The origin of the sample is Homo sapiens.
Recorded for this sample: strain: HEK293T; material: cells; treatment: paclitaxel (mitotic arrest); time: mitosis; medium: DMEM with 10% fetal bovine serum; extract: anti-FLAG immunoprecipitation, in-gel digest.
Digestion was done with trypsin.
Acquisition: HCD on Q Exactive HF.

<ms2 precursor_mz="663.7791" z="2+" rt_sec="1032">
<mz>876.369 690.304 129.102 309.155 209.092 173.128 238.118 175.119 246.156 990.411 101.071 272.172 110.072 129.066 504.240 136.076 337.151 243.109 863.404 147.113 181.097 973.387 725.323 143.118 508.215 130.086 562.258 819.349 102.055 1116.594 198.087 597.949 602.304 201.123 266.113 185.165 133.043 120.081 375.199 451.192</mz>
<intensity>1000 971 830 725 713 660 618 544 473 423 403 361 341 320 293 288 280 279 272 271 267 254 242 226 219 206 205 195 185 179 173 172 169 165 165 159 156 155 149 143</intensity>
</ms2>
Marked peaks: [(175.119, "y1 +R"), (246.156, "y2 +A"), (375.199, "y3 +E"), (504.240, "y4 +E"), (690.304, "y6 +GE"), (819.349, "y7 +E"), (876.369, "y8 +G"), (990.411, "y9 +N"), (209.092, "b2 +(-17.03)-QP"), (266.113, "b3 +G"), (337.151, "b4 +A"), (451.192, "b5 +N"), (508.215, "b6 +G"), (973.387, "y9-17"), (181.097, "a2"), (238.118, "a3"), (309.155, "a4"), (129.066, "int GA"), (243.109, "int GAN"), (101.071, "Imm-Q"), (102.055, "Imm-E")]
Candidate peptides:
  (-17.03)-QPGANGEGEEEAR: 0.90
Modifications: cyclisation to pyroglutamate on the N-terminus; Calculated monoisotopic mass: 1325.5484 Da; Explained intensity: 62%; Bond coverage: 10 of 12; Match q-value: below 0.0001; Taxon: Homo sapiens; Precursor neutral mass: 1325.544 Da; Order not shown by the fragments: Q1-P2, G8-E9